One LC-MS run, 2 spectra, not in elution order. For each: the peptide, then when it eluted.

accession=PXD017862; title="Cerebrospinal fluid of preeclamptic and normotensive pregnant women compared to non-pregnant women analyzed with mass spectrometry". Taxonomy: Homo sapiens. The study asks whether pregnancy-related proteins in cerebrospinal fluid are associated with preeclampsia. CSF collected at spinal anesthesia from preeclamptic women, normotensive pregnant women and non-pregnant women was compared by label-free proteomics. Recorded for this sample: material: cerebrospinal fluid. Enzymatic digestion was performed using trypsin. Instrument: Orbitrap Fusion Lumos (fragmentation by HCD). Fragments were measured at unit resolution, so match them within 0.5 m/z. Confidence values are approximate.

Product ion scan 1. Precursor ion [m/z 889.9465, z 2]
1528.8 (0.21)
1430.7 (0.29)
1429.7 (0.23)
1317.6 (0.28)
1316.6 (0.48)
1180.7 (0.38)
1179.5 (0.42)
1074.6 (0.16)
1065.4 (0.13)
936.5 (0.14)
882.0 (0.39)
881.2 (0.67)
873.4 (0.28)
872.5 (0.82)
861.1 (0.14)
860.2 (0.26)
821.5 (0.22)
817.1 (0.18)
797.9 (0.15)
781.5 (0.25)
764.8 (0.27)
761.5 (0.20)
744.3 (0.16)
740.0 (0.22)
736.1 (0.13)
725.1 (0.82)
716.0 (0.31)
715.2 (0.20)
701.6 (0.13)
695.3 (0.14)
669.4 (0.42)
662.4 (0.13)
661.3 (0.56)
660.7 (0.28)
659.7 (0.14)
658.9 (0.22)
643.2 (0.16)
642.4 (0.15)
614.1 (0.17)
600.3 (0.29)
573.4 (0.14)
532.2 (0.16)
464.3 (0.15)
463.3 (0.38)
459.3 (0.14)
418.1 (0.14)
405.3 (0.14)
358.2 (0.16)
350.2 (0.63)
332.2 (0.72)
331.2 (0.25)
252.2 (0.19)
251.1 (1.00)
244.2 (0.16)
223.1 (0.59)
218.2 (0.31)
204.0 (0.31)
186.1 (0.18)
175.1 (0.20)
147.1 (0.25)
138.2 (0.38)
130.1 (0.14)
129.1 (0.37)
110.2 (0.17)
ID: HLVIHNESTC[Carbamidomethyl]EQLAK [99%]
Peak labels: 129.1 is y1-H2O, 147.1 is y1, 218.2 is y2, 223.1 is a2, 251.1 is b2, 331.2 is y3, 332.2 is b3-H2O, 350.2 is b3, 459.3 is y4, 463.3 is b4, 464.3 is b4 13C, 600.3 is b5, 658.9 is y11²⁺, 715.2 is y12²⁺, 725.1 is b12²⁺, 764.8 is y13²⁺, 781.5 is b13²⁺, 817.1 is b14²⁺, 821.5 is y14²⁺, 881.2 is precursor-H2O²⁺, 936.5 is y8, 1065.4 is y9, 1179.5 is y10, 1180.7 is y10 13C, 1316.6 is y11, 1317.6 is y11 13C, 1429.7 is y12, 1430.7 is b12-H2O, 1528.8 is y13
RT: 15.3 min

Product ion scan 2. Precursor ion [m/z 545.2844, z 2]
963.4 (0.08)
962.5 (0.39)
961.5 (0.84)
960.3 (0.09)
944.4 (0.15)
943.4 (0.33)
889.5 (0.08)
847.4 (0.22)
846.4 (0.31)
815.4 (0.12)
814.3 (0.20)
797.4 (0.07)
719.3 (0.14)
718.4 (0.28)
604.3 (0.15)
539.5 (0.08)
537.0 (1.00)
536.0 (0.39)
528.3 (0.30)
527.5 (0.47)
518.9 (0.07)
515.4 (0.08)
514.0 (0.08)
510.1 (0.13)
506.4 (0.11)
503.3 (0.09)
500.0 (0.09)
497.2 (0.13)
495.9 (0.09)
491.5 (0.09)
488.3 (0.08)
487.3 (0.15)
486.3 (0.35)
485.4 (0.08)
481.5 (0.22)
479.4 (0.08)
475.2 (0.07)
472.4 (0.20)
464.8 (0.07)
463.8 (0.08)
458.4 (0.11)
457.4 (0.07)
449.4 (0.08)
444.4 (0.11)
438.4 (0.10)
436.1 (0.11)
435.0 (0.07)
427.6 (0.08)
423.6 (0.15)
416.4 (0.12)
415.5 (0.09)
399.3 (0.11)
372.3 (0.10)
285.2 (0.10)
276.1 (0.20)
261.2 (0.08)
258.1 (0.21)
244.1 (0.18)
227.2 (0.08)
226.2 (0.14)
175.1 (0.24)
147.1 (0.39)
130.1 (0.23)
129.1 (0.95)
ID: KDKCEPLEK [99%]
Peak labels: 129.1 is y1-H2O, 147.1 is y1, 226.2 is b2-H2O, 244.1 is b2, 258.1 is y2-H2O, 276.1 is y2, 372.3 is b3, 457.4 is b4-H2O, 472.4 is b8²⁺ or y8-H2O²⁺, 475.2 is b4, 481.5 is y8²⁺, 486.3 is y4, 487.3 is y4 13C, 536.0 is precursor-H2O²⁺, 604.3 is b5, 718.4 is y6, 719.3 is y6 13C, 797.4 is b7-NH3, 814.3 is b7, 815.4 is b7 13C, 846.4 is y7, 847.4 is y7 13C, 943.4 is b8, 944.4 is b8 13C, 961.5 is y8, 962.5 is y8 13C
RT: 3.5 min